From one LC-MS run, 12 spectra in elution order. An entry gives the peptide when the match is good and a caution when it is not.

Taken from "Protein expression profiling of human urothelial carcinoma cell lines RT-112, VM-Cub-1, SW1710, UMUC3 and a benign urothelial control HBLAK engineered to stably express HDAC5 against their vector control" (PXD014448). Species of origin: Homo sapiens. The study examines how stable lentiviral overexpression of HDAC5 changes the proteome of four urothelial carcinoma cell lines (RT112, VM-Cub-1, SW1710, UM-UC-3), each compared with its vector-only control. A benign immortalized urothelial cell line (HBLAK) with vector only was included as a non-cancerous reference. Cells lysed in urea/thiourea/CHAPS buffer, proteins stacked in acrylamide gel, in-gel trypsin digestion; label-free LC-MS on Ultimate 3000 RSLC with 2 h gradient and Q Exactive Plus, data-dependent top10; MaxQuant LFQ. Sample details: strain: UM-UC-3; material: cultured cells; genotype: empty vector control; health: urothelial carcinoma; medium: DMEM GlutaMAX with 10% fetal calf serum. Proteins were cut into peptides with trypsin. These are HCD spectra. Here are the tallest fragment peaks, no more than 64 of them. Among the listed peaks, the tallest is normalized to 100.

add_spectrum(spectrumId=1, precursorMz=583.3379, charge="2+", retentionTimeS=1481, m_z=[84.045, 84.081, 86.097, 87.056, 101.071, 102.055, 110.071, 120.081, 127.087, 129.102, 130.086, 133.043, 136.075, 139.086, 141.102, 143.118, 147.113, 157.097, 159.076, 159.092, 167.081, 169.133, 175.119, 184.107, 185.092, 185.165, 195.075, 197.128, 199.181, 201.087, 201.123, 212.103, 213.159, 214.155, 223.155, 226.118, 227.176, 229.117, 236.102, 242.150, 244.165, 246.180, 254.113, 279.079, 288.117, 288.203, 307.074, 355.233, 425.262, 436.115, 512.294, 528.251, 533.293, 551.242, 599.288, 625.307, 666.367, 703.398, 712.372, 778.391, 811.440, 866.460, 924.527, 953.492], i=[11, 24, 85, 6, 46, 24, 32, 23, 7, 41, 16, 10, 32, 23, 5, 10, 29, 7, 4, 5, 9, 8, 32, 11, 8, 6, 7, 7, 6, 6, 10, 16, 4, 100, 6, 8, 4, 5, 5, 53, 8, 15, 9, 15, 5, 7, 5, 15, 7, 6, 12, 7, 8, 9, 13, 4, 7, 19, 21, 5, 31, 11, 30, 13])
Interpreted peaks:
175.119,y1+ +R
528.251,y4+ +HSE
599.288,y5+ +A
712.372,y6+ +L
811.440,y7+ +V
924.527,y8+ +I
242.150,b2+ +(+57.02)-AL
355.233,b3+ +I
101.071,a1+
214.155,a2+
185.165,int(IV-CO)
199.181,int(LI-CO)
213.159,int(IV)
227.176,int(LI)
84.045,imm. E-H2O
86.097,imm. L/I
102.055,imm. E
110.071,imm. H
Assignment: (+57.02)-ALIVLAHSER
Est. probability: 60%
Runners-up: other [40%]

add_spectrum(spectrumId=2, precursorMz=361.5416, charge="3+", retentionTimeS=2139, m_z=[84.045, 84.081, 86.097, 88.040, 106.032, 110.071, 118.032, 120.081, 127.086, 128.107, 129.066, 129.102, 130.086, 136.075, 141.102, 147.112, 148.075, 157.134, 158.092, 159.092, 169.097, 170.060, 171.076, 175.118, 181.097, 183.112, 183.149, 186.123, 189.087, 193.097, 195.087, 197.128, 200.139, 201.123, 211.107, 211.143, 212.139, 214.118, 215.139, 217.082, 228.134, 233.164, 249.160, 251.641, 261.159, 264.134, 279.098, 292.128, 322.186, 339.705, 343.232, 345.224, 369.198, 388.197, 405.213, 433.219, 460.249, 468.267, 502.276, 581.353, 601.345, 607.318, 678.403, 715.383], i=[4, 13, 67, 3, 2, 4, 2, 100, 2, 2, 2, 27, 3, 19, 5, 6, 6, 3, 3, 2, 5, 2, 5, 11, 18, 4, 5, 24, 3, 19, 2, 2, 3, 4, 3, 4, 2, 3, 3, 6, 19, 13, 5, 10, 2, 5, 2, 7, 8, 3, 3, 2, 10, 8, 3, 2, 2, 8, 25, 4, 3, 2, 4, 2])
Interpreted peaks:
175.118,y1+ +R
369.198,y3+ +GH
468.267,y4+ +V
581.353,y5+ +L
678.403,y6+ +P
339.705,y6++
292.128,b2+ +(+57.02)-YA
405.213,b3+ +L
158.092,y1-NH3+
193.097,a1+
264.134,a2+
86.097,imm. L/I
110.071,imm. H
136.075,imm. Y
Assignment: (+57.02)-YALPLVGHR
Est. probability: 70%
Runners-up: other [30%]

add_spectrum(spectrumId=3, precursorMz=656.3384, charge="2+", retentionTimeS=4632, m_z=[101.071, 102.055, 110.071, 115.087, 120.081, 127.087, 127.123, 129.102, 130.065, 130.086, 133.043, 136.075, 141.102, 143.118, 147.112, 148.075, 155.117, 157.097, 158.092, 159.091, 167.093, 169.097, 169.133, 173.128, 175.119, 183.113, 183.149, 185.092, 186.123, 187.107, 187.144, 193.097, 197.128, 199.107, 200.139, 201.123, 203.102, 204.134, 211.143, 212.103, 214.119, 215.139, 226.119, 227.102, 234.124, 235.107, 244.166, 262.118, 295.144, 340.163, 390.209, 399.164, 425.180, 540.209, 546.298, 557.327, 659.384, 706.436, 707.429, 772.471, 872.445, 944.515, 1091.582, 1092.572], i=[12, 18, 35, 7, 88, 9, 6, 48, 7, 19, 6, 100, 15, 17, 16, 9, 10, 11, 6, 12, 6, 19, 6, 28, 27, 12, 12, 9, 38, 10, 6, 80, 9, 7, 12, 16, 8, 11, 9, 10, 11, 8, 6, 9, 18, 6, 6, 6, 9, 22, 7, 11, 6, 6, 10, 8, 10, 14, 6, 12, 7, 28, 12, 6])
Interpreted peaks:
175.119,y1+ +R
546.298,y5+
659.384,y6+ +I
772.471,y7+ +I
944.515,y9+ +GD
1091.582,y10+ +F
425.180,b3+ +(+57.02)-YFG
540.209,b4+ +D
158.092,y1-NH3+
193.097,a1+
340.163,a2+
101.071,imm. Q
120.081,imm. F
136.075,imm. Y
Assignment: (+57.02)-YFGDIISVGQR
Est. probability: 75%
Runners-up: other [25%]

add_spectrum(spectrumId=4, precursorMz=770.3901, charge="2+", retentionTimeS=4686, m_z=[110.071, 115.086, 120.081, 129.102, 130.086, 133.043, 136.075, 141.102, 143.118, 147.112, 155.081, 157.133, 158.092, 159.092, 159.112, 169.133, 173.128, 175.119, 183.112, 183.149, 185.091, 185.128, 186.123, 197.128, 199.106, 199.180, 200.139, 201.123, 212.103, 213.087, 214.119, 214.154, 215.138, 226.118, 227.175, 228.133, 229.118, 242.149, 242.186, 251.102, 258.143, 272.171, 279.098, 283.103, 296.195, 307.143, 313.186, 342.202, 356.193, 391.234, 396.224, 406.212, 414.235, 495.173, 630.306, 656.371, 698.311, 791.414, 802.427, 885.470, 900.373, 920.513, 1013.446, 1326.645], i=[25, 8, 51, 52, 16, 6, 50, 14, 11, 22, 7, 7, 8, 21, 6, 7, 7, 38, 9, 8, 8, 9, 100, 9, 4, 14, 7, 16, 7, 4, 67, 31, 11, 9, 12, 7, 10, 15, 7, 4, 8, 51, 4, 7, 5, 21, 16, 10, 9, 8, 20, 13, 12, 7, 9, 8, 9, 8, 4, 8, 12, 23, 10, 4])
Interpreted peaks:
147.112,y1+ +K
307.143,y2+ +C(+57.02)
406.212,y3+ +V
698.311,y5+ +YE
900.373,y7+ +SD
1013.446,y8+ +L
1326.645,y11+ +VTL
214.119,b2+ +(+57.02)-GV
313.186,b3+ +V
414.235,b4+ +T
129.102,y1-H2O+
130.086,y1-NH3+
396.224,b4-H2O+
186.123,a2+
495.173,int(SDYE)
133.043,imm. C(cam)
136.075,imm. Y
Assignment: (+57.02)-GVVTLLSDYEVC(+57.02)K
Est. probability: 70%
Runners-up: other [30%]

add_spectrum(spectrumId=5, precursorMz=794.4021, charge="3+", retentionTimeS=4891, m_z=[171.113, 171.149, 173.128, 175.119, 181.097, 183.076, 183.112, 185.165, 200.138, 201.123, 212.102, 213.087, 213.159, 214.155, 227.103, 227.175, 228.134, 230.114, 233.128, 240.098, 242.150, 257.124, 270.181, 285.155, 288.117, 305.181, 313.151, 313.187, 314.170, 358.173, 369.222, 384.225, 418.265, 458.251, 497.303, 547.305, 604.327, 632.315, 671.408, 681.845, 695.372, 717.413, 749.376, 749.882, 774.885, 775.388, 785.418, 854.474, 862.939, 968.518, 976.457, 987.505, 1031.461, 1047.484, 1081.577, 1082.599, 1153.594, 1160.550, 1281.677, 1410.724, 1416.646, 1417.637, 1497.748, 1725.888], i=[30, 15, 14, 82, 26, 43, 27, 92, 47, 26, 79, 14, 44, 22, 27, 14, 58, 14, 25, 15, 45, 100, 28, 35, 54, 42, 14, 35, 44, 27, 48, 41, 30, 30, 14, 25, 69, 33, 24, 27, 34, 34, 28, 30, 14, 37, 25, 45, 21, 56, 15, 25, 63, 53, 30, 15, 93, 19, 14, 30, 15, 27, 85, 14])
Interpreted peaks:
305.181,y3+ +GTK
418.265,y4+ +I
547.305,y5+ +E
604.327,y6+ +G
717.413,y7+ +L
854.474,y8+ +H
968.518,y9+ +N
1281.677,y12+ +EAL
1410.724,y13+ +E
1497.748,y14+ +S
749.376,y14++
862.939,y16++ +NI
257.124,b2+ +(+57.02)-AQ
358.173,b3+ +T
201.123,y4-NH3++
240.098,b2-NH3+
285.155,int(GIN)
288.117,int(TEG)
314.170,int(EAL)
749.882,y14++ iso1
Assignment: (+57.02)-AQTEGINISEEALNHLGEIGTK
Est. probability: 65%
Runners-up: other [35%]

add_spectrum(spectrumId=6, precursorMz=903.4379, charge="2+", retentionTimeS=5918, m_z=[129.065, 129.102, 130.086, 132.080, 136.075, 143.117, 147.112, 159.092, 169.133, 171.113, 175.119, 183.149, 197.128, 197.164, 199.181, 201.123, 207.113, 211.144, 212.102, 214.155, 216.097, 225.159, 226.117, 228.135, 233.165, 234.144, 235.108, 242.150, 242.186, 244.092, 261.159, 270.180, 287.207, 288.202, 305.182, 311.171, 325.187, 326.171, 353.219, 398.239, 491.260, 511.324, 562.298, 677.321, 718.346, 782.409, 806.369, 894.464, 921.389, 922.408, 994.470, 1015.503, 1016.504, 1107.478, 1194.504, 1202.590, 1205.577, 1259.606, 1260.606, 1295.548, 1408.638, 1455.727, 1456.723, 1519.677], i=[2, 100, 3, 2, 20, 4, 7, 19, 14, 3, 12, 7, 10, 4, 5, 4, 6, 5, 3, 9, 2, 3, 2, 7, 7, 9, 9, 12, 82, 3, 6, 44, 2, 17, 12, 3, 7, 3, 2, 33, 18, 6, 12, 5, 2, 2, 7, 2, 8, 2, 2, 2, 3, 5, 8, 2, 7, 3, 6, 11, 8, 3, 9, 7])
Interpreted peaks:
147.112,y1+ +K
234.144,y2+ +S
305.182,y3+ +A
491.260,y4+ +W
562.298,y5+ +A
677.321,y6+ +D
806.369,y7+ +E
921.389,y8+ +D
1107.478,y9+ +W
1194.504,y10+ +S
1295.548,y11+ +T
1408.638,y12+ +L
270.180,b2+ +(+57.02)-VL
398.239,b3+ +Q
511.324,b4+ +L
130.086,y1-NH3+
1519.677,y13-NH3+
129.102,a1+
242.186,a2+
214.155,int(LQ-CO)
242.150,int(LQ)
159.092,imm. W
Assignment: (+57.02)-VLQLTSWDEDAWASK
Est. probability: 70%
Runners-up: other [30%]

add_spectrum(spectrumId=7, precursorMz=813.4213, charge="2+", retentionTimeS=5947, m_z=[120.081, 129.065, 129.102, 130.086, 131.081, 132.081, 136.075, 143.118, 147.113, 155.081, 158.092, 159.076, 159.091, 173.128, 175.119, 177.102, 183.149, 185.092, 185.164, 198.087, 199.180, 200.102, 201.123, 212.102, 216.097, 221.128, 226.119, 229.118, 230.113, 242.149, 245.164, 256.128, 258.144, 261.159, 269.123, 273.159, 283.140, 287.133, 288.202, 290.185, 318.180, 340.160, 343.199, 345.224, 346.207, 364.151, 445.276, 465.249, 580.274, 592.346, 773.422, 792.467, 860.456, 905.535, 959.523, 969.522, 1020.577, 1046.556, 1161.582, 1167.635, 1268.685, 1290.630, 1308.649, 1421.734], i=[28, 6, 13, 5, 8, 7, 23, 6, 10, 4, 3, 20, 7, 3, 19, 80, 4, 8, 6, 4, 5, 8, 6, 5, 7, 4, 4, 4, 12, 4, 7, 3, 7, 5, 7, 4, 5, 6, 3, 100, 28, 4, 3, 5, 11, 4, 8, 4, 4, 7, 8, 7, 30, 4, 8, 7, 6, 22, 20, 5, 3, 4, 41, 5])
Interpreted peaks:
175.119,y1+ +R
288.202,y2+ +L
345.224,y3+ +G
773.422,y7+
860.456,y8+ +S
959.523,y9+ +V
1046.556,y10+ +S
1161.582,y11+ +D
1308.649,y12+ +F
1421.734,y13+ +L
318.180,b2+ +(+57.02)-FL
465.249,b3+ +F
580.274,b4+ +D
158.092,y1-NH3+
1290.630,y12-H2O+
177.102,a1+
290.185,a2+
198.087,int(SQ-H2O)
216.097,int(SQ)
261.159,int(LF)
120.081,imm. F
Assignment: (+57.02)-FLFDSVSSQNVGLR
Est. probability: 80%
Runners-up: other [20%]

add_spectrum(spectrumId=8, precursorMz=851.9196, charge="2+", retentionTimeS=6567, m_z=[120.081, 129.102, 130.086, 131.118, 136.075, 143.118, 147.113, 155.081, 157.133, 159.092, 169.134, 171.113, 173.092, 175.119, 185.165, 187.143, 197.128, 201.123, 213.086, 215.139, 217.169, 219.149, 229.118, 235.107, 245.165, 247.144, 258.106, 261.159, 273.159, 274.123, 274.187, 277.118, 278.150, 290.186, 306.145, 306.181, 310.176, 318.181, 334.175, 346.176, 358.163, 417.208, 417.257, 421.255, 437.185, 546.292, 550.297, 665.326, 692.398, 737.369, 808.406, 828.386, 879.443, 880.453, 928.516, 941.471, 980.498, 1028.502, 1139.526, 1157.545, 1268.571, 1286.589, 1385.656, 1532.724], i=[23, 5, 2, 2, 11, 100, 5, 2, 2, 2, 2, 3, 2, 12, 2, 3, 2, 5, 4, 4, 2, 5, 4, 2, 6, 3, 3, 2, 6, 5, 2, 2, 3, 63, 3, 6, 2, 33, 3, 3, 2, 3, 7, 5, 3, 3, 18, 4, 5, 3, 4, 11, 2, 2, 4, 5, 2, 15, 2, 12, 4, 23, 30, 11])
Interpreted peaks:
175.119,y1+ +R
274.187,y2+ +V
421.255,y3+ +F
550.297,y4+ +E
665.326,y5+ +D
828.386,y6+ +Y
941.471,y7+ +I
1028.502,y8+ +S
1157.545,y9+ +E
1286.589,y10+ +E
1385.656,y11+ +V
1532.724,y12+ +F
171.113,b1+ +(+57.02)-I
318.181,b2+ +F
546.292,b4+ +VE
1139.526,y9-H2O+
1268.571,y10-H2O+
143.118,a1+
290.186,a2+
201.123,int(SI)
219.149,int(FV-CO)
229.118,int(VE)
247.144,int(FV)
277.118,int(EF)
358.163,int(VEE)
120.081,imm. F
136.075,imm. Y
Assignment: (+57.02)-IFVEESIYDEFVR
Est. probability: 85%
Runners-up: other [15%]
Bond coverage: 12 of 12 | Organism: Homo sapiens

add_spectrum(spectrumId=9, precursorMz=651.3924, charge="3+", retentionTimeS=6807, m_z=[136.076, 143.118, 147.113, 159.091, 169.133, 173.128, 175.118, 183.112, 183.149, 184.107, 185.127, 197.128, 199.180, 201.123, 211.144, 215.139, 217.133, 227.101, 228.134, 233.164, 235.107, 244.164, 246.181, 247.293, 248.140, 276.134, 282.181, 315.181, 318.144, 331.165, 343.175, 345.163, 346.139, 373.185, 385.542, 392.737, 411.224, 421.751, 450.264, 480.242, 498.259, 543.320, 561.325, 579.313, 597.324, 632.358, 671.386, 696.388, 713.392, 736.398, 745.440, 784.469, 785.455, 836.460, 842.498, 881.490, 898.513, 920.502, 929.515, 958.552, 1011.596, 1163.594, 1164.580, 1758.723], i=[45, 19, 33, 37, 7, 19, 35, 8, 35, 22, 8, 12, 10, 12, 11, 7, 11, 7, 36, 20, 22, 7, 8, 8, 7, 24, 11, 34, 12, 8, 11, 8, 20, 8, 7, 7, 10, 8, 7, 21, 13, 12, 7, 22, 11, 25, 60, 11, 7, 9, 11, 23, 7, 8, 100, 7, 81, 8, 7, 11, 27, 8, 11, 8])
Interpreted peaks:
147.113,y1+ +K
246.181,y2+ +V
173.128,y3++ +V
561.325,y5+ +ES
632.358,y6+ +A
745.440,y7+ +L
842.498,y8+ +P
421.751,y8++
671.386,b6+
784.469,b7+ +L
392.737,b7++
898.513,b8+ +N
1011.596,b9+ +L
543.320,y5-H2O+
881.490,b8-NH3+
276.134,int(FGA)
282.181,int(PLA)
373.185,int(PFGA)
411.224,int(PLAE)
597.324,int(PLAESV)
Assignment: (+57.02)-KPFGAILNLVPLAESVVK
Est. probability: 45%
Runners-up: K(+57.02)PFGAILNLVPLAESVVK [10%]; other [45%]
Localization is not certain.

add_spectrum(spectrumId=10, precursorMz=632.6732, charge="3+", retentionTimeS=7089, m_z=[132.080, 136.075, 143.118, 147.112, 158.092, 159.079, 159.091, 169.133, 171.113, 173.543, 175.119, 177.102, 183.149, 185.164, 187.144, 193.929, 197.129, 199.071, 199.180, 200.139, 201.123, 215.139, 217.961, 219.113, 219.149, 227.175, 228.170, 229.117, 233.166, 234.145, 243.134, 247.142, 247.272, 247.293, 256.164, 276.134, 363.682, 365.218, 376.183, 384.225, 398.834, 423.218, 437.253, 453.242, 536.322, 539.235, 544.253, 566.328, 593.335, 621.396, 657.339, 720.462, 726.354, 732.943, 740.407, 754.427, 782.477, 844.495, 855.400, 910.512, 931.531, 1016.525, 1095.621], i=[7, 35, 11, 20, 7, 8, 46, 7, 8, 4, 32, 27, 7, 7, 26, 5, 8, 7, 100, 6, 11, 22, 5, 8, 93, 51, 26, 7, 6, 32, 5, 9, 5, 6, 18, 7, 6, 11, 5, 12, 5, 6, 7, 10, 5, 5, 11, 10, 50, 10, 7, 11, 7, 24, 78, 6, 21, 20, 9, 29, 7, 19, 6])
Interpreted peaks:
175.119,y1+ +R
437.253,y3+ +YV
536.322,y4+ +V
593.335,y5+ +G
740.407,y6+ +F
910.512,y8+ +GI
256.164,b2+ +(+57.02)-VV
384.225,b3+ +Q
544.253,b4+ +C(+57.02)
657.339,b5+ +I
158.092,y1-NH3+
726.354,b6-H2O+
855.400,b7-H2O+
228.170,a2+
136.075,imm. Y
Assignment: (+57.02)-VVQC(+57.02)ISELGIFGVYVR
Est. probability: 70%
Runners-up: other [30%]

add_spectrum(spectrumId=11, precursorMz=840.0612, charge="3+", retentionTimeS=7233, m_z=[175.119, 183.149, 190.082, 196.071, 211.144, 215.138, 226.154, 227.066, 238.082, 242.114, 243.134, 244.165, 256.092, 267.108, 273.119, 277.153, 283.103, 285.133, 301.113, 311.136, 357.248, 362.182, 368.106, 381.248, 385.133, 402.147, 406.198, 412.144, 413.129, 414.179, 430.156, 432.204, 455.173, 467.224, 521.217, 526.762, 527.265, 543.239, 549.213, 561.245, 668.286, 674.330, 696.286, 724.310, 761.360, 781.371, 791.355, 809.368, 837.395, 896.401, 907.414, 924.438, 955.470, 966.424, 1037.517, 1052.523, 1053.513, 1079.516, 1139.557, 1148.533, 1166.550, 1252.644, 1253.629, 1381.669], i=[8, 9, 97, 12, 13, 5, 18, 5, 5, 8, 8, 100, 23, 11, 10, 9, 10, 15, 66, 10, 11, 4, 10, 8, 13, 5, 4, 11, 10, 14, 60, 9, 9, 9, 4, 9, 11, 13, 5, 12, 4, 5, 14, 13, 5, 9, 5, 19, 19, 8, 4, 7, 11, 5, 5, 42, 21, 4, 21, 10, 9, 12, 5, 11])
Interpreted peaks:
244.165,y2+ +PK
357.248,y3+ +L
955.470,y8+
1052.523,y9+ +P
526.762,y9++
1139.557,y10+ +S
1252.644,y11+ +L
1381.669,y12+ +E
301.113,b2+ +(+57.02)-DQ
430.156,b3+ +E
543.239,b4+ +L
226.154,y2-H2O+
283.103,b2-H2O+
412.144,b3-H2O+
413.129,b3-NH3+
273.119,a2+
183.149,int(LP-CO)
211.144,int(LP)
215.138,int(EL-CO)
242.114,int(SPG)
243.134,int(EL)
267.108,int(HE)
277.153,int(LY)
285.133,int(FH)
311.136,int(YF)
406.198,int(ELY)
414.179,int(FHE)
432.204,int(FFH)
455.173,int(C(+57.02)FF)
467.224,int(HELS)
549.213,int(PGSC(+57.02)F)
561.245,int(FFHE)
527.265,y9++ iso1
Assignment: (+57.02)-DQELYFFHELSPGSC(+57.02)FFLPK
Est. probability: 70%
Runners-up: other [30%]

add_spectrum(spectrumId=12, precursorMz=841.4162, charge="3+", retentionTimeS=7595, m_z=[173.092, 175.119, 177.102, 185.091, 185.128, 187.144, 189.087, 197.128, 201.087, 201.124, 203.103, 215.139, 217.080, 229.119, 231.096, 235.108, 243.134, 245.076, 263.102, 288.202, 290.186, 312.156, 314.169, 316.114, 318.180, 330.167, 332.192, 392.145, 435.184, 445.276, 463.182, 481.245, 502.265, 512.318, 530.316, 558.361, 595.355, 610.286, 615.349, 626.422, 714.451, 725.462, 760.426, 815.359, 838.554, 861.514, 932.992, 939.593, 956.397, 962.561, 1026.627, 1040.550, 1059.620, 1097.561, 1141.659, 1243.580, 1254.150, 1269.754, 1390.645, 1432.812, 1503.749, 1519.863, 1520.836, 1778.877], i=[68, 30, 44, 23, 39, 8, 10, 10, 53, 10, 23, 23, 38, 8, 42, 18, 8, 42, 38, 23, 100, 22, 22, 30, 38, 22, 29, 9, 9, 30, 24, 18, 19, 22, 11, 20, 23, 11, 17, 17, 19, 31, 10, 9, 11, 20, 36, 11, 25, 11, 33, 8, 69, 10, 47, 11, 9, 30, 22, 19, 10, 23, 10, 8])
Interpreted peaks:
332.192,y3+ +GQK
445.276,y4+ +I
558.361,y5+ +I
714.451,y7+ +GV
861.514,y8+ +F
962.561,y9+ +T
1059.620,y10+ +P
530.316,y10++
318.180,b2+ +(+57.02)-FI
481.245,b3+ +Y
610.286,b4+ +E
956.397,b8+
177.102,a1+
290.186,a2+
502.265,int(PTFGV)
615.349,int(PTFGVI)
Assignment: (+57.02)-FIYEGSSDFSC(+57.02)LPTFGVIIGQK
Est. probability: 70%
Runners-up: other [30%]